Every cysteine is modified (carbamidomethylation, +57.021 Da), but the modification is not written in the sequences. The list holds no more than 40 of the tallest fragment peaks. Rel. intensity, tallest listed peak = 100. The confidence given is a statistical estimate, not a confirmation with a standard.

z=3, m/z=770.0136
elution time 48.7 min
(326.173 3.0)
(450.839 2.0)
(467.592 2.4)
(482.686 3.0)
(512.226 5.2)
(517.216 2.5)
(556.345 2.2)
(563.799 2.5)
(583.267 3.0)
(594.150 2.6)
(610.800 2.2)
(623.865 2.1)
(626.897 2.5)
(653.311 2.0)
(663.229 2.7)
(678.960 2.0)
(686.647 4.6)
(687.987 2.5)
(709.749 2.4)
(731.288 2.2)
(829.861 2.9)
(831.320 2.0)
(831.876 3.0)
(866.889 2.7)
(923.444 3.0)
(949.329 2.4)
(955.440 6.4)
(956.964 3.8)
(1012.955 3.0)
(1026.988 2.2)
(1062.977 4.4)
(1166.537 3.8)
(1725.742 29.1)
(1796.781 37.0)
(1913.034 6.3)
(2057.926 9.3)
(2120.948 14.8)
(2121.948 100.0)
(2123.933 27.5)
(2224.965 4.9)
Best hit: GEPDIAPEM[Oxidation]WSNSM[Oxidation]REALDK (confidence 90%)
Mods: oxidation on M9 and oxidation on M14 | Calculated mass: 2307.0147 Da | Explained intensity: 58% | Bond coverage: 6 of 19 | Residues the ladder does not order: G1-E2, P7-W10, S11-K20
Marked peaks: 2121.948 (y18), 1796.781 (y15), 1725.742 (y14), 955.440 (y16 2+), 512.226 (b5), 1166.537 (y10), 1012.955 (y17 2+), 583.267 (b6)

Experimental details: Proteins were cut into peptides with trypsin. Data acquired on timsTOF Pro.